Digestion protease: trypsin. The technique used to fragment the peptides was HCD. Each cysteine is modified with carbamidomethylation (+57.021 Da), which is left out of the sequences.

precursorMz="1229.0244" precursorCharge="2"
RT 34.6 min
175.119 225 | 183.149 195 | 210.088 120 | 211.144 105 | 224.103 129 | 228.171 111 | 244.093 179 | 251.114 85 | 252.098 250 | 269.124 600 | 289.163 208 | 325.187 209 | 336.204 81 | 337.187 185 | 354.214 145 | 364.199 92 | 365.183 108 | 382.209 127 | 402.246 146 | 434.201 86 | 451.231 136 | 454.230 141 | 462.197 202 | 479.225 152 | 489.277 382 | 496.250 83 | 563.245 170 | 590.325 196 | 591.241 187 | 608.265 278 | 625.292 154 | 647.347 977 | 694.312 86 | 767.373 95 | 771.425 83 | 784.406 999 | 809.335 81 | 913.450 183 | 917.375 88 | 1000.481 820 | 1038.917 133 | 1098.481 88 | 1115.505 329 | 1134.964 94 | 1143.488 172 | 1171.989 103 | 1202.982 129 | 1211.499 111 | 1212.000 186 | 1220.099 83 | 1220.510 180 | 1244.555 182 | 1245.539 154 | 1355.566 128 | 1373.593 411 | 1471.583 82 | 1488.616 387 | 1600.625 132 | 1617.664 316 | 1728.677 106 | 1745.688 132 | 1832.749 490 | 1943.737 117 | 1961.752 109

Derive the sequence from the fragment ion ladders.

The neutral mass of the precursor (m/z 1229.0244, 2+) is 2456.034 Da.

Reading from the C-terminal end, the y series starts at water plus a proton (19.018):
y1 175.119: +156.101 = R
y2 289.163: +114.044 = N
y3 402.246: +113.083 = L/I
y4 489.277: +87.031 = S
y5 590.325: +101.048 = T
y6 647.347: +57.022 = G
y7 784.406: +137.059 = H
y8 913.450: +129.044 = E
y9 1000.481: +87.031 = S
y10 1115.505: +115.024 = D
y11 1244.555: +129.050 = E
y12 1373.593: +129.038 = E
y13 1488.616: +115.023 = D
y14 1617.664: +129.048 = E
y16 1832.749: +215.085 = a gap that may be N + T, or Q + S (this step gives no order)
Last y ion to MH+: 624.29 = residues not identified by this step

b ladder, read from the N-terminal end, beginning with a proton (1.007):
b(n) 269.124: +268.117 = a gap that may be H + M (this step gives no order)
b(n) 382.209: +113.085 = L/I
b(n) 496.250: +114.041 = N
b(n) 625.292: +129.042 = E

Putting the steps together: [gap 268.117]LNE[gap 215.085]EDEEDSEHGTSLNR. This is not a full sequence. Any L could be I.

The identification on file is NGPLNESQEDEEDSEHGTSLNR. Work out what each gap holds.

268.117 = NGP (calculated 268.117)
215.085 = SQ (calculated 215.091)
The peptide's calculated mass is 2456.032 Da.

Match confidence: 0.99
Ion assignments:
175.12: y1 +R
289.16: y2 +N
402.25: y3 +L
489.28: y4 +S
590.33: y5 +T
647.35: y6 +G
784.41: y7 +H
913.45: y8 +E
1000.48: y9 +S
1115.51: y10 +D
1244.56: y11 +E
1373.59: y12 +E
1488.62: y13 +D
1617.66: y14 +E
809.34: y14²⁺
1832.75: y16 +SQ
1143.49: y20²⁺
269.12: b3 +NGP
382.21: b4 +L
496.25: b5 +N
625.29: b6 +E
767.37: y7-NH3
1098.48: y10-NH3
1471.58: y13-NH3
1600.63: y14-NH3
1728.68: y15-NH3
251.11: b3-H2O
252.10: b3-NH3
364.20: b4-H2O
365.18: b4-NH3
479.23: b5-NH3
608.27: b6-NH3
694.31: b7-H2O
354.21: a4
1220.51: parent-NH3²⁺
183.15: int. PL-CO
211.14: int. PL
244.09: int. NE
325.19: int. PLN
454.23: int. PLNE